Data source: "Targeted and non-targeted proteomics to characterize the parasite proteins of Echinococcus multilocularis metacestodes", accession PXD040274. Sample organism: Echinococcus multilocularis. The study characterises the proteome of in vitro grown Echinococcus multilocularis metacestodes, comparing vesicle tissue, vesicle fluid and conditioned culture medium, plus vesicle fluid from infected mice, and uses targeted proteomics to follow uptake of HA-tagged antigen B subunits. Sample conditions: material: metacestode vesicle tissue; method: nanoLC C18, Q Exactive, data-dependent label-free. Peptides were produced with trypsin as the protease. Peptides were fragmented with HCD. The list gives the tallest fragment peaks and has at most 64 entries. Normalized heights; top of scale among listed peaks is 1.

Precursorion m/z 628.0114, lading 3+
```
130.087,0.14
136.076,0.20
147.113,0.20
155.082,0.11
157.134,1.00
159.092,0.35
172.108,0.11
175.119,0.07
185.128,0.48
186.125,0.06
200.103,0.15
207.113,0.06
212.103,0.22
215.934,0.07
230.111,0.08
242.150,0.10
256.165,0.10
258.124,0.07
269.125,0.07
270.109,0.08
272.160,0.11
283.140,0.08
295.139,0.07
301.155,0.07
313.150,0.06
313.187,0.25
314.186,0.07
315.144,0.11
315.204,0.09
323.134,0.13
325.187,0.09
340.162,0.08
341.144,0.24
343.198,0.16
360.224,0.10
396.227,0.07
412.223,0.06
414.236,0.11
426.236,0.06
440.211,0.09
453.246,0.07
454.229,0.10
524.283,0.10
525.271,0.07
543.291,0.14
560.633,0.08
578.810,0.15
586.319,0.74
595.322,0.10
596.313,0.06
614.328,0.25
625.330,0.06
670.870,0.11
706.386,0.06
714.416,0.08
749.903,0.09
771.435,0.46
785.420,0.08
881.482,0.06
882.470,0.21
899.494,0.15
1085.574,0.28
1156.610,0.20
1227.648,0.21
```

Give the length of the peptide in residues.
Its length is 18 residues.

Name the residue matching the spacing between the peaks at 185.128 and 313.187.
The gap amounts to 128.059; the matching residue is glutamine (Q) at residue mass 128.059.

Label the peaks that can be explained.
{"157.134": "a2+", "586.319": "y5+", "185.128": "b2+", "771.435": "y7+", "159.092": "immonium W", "1085.574": "y9+", "313.187": "b3+", "614.328": "y11++", "341.144": "int PEN", "882.470": "y8-NH3+", "1227.648": "y11+", "147.113": "y1+", "1156.610": "y10+", "343.198": "y3-NH3+", "200.103": "int QA", "578.810": "y10++", "899.494": "y8+", "543.291": "y9++", "130.087": "y1-NH3+", "323.134": "int PEN-H2O", "315.144": "int WQ", "172.108": "int QA-CO", "272.160": "int SAI", "670.870": "y12++", "256.165": "int AIA", "454.229": "b5-NH3+", "242.150": "int LQ", "524.283": "b6-H2O+", "360.224": "y3+", "440.211": "int PENV", "749.903": "y14++", "785.420": "y15++", "714.416": "y6+", "525.271": "b6-NH3+", "258.124": "int AW", "453.246": "b5-H2O+", "706.386": "y13++", "186.125": "int GK", "881.482": "y8-H2O+"}

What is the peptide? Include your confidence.
- ALQASAIAAWQGKPENVK (very strong, 99%)

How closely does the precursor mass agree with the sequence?
The expected m/z is 628.0109, making the error +0.8 ppm.